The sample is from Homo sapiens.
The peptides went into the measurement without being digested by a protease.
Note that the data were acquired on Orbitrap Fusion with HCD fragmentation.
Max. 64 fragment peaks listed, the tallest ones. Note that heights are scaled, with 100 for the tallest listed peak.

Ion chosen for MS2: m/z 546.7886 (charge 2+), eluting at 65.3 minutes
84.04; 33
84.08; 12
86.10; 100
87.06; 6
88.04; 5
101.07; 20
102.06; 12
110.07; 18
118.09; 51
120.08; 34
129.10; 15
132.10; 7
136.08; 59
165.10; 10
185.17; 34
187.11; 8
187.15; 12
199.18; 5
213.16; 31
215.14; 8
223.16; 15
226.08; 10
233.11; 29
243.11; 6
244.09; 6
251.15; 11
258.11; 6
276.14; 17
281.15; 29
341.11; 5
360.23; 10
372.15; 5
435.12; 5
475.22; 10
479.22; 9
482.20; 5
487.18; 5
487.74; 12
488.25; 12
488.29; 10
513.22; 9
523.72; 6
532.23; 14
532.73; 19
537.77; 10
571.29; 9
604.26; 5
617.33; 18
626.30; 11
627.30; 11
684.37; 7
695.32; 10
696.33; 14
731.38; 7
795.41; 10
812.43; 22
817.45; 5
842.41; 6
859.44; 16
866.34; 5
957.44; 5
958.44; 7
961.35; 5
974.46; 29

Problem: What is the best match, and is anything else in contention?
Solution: TLQNNLQYV (firm, 99%)

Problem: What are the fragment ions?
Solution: 84.04 is Imm-Q-NH3; 86.10 is Imm-L/I; 87.06 is Imm-N; 101.07 is Imm-Q; 118.09 is y1; 136.08 is Imm-Y; 187.15 is a2; 215.14 is b2; 281.15 is y2; 571.29 is b5; 684.37 is b6; 795.41 is b7-NH3; 812.43 is b7
Probable second peptide in the scan: VLFQENQDV, charge 2, m/z 546.27; its peaks: 213.16 is b2; 233.11 is y2; 360.23 is b3; 475.22 is y4; 488.29 is b4; 604.26 is y5; 617.33 is b5; 731.38 is b6; 859.44 is b7; 974.46 is b8